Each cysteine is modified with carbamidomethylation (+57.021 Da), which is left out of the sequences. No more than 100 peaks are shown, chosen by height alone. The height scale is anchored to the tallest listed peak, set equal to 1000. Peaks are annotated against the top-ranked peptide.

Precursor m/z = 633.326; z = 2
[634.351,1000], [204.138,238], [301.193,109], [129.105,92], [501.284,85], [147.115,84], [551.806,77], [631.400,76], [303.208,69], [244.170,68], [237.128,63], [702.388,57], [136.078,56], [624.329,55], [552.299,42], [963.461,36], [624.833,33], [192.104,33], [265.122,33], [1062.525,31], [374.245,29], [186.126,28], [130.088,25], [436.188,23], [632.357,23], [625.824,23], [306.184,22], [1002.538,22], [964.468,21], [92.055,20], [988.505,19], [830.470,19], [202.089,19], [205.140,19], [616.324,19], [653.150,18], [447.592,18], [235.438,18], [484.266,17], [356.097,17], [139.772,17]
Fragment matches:
147.115 → y1 +K
204.138 → y2 +G
303.208 → y3 +V
374.245 → y4 +A
702.388 → y8
830.470 → y9 +K
501.284 → y11(2+) +GN
551.806 → y12(2+) +T
265.122 → b2 +YT
436.188 → b4 +GN
963.461 → b10
1062.525 → b11 +V
129.105 → y1-18
130.088 → y1-17
186.126 → y2-18
237.128 → a2
624.329 → parent-18(2+)
136.078 → Imm-Y
205.140 → y2+i
624.833 → parent-18(2+)+i
964.468 → b10+i
Best hit: YTGNKDAAAAVGK (prob. 99%)
PTMs: none
Share of listed intensity explained: 42%
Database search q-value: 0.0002
From protein: Large ribosomal subunit protein uL18 (rplR, P0C020)
Residues: 64-76
Neutral mass: 1264.637 Da
Order not fixed by the main ion series: G3-N4, D6-A9

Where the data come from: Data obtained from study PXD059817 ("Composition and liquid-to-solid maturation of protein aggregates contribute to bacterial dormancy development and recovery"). Organism of origin: Escherichia coli. The sample: material: cells; extract: insoluble protein aggregates (detergent-washed pellet). Proteins were proteolysed with trypsin. Note that the instrument was Q Exactive HF.